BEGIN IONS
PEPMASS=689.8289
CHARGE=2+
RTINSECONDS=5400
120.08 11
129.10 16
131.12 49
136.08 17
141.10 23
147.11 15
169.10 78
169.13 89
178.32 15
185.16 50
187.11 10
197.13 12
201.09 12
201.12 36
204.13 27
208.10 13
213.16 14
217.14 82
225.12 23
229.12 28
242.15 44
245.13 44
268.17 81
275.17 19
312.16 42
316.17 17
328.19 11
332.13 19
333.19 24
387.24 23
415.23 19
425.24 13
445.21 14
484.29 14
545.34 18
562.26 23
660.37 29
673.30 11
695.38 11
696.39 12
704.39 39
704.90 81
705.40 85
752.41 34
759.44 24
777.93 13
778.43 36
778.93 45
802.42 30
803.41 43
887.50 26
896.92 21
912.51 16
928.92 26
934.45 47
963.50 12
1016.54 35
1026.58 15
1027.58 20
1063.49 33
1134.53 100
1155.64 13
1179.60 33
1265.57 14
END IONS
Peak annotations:
* 147.11 = y1
* 333.19 = y2
* 562.26 = y4
* 803.41 = y6
* 934.45 = y7
* 1063.49 = y8
* 1134.53 = y9
* 1265.57 = y10
* 245.13 = b2
* 316.17 = b3
* 445.21 = b4
* 129.10 = y1-H2O
* 673.30 = y5-NH3
* 217.14 = a2
* 332.13 = int. MAE
Call: LMAEMLQNDWK (almost certain, 99%)
Formula: C60H95N15O18S2
Intensity explained: 26%
Measured neutral mass: 1377.643 Da

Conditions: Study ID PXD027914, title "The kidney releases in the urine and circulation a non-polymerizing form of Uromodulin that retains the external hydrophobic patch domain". Proteins were cut into peptides with trypsin. Dissociation method: HCD.